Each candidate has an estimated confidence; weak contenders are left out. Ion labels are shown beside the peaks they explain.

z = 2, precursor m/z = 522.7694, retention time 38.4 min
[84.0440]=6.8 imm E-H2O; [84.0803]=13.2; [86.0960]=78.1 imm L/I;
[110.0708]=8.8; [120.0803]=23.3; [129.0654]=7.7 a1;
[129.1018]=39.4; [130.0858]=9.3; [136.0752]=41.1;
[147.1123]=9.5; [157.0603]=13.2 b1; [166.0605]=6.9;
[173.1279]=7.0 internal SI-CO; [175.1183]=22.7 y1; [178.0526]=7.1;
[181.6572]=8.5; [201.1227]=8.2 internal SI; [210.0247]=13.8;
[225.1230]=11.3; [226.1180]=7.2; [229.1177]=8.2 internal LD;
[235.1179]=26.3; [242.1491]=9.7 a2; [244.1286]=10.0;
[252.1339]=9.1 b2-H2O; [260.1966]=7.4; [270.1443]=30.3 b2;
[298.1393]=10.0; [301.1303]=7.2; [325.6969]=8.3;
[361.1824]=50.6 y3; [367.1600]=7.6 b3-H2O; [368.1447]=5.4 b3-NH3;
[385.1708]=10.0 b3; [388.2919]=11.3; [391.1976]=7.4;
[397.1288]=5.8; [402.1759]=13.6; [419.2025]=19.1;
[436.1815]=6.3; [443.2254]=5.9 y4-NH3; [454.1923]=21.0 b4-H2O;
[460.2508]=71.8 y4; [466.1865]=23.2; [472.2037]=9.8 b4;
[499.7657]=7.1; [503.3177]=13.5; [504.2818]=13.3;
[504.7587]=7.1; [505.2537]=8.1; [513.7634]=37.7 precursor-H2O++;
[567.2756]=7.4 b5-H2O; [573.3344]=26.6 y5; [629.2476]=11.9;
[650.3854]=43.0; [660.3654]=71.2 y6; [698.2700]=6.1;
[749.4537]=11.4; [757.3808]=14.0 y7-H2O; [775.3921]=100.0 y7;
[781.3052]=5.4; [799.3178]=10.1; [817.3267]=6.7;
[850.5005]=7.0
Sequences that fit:
#1 (fo)-QLDSIVGER | 85%
#2 another sequence or form | 15%
PTMs: formylation on the N-terminus
Chemical formula: C43H73N13O17
Error: -0.5 ppm
Explained intensity: 56%
Cleavages seen: 7 of 8
Neutral mass: 1043.524 Da

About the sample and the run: The analysed material came from Mus musculus. Experimental condition: material: keratinocytes; genotype: Cre-inducible TurboID-MAP3K1 transgenic. Proteins were digested with trypsin. Mass spectrometer Orbitrap Eclipse, fragmentation HCD.